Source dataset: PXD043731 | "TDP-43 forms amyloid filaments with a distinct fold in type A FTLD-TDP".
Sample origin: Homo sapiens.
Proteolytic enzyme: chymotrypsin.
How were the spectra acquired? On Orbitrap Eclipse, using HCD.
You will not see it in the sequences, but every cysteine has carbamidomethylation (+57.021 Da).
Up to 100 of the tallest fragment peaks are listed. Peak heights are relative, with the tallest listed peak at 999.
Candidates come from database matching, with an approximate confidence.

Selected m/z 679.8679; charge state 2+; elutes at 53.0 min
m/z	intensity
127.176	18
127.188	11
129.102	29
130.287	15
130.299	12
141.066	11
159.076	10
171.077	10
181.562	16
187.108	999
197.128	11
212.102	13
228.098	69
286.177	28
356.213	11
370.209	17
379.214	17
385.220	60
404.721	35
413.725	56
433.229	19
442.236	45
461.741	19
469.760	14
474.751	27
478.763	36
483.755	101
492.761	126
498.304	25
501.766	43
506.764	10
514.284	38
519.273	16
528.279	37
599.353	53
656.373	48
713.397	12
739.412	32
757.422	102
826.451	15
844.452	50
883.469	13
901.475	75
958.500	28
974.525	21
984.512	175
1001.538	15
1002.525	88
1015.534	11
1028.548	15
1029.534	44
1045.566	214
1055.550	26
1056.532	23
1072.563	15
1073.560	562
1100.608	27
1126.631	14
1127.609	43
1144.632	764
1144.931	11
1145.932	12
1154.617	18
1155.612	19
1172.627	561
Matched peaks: 187.108 -> y2; 286.177 -> y3; 974.525 -> y11; 385.220 -> b3; 498.304 -> b4; 599.353 -> b5; 656.373 -> b6; 757.422 -> b7; 379.214 -> b7(2+); 844.452 -> b8; 901.475 -> b9; 1002.525 -> b10; 501.766 -> b10(2+); 1073.560 -> b11; 1172.627 -> b12; 739.412 -> b7-H2O; 370.209 -> b7-H2O(2+); 826.451 -> b8-H2O; 413.725 -> b8-H2O(2+); 883.469 -> b9-H2O; 442.236 -> b9-H2O(2+); 984.512 -> b10-H2O; 492.761 -> b10-H2O(2+); 1055.550 -> b11-H2O; 1056.532 -> b11-NH3; 528.279 -> b11-H2O(2+); 1154.617 -> b12-H2O; 1155.612 -> b12-NH3; 1045.566 -> a11; 1144.632 -> a12; 141.066 -> internal TG-H2O; 159.076 -> internal TG; 197.128 -> internal VP
Top candidate: RLDLTGTSGTAVPA
Reliability: 0.99
Formula: C57H99N17O21
Mass error: +0.8 ppm
Cleavages seen: 10 of 13
Termini: one end was not made by the enzyme
Residues the ladder does not order: R1-D3, P13-A14